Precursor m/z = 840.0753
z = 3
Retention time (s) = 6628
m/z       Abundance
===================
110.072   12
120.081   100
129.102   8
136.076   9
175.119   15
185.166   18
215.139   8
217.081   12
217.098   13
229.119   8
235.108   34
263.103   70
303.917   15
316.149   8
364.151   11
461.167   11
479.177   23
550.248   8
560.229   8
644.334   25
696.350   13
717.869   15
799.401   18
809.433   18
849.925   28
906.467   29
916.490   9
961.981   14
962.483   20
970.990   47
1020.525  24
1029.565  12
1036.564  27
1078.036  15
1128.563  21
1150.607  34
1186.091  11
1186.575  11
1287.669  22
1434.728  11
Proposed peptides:
1. FDTDVELTYFHNGGILNYMIR [confident]
PTMs: none
Calculated monoisotopic mass: 2517.1998 Da
Precursor mass error: +1.7 ppm
From protein: Cytoplasmic aconitate hydratase (Aco1, P28271)
Residues: 865-885
Taxon: Mus musculus
Neutral mass: 2517.204 Da
Order taken from the database: F1-D2, G13-I15, N17-I20
Ion assignments:
110.072 → H immonium
120.081 → F immonium
136.076 → Y immonium
175.119 → y1
215.139 → int LT
217.081 → int DT
229.119 → int VE
235.108 → a2
263.103 → b2
316.149 → int TDV
364.151 → b3
461.167 → b4-H2O
479.177 → b4
644.334 → y11++
696.350 → y5
717.869 → y12++
799.401 → y13++
809.433 → y6
849.925 → y14++
906.467 → y15++
961.981 → y16-H2O++
962.483 → y16-NH3++
970.990 → y16++
1020.525 → y17++
1036.564 → y9
1078.036 → y18++
1128.563 → y19++
1150.607 → y10
1287.669 → y11
1434.728 → y12

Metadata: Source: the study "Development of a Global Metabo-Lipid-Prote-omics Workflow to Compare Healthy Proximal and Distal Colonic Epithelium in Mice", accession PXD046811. Species of origin: Mus musculus. Sample conditions: genotype: wild type; health: healthy. Proteins were subjected to digestion with trypsin. Data were collected with HCD fragmentation on Q Exactive HF-X.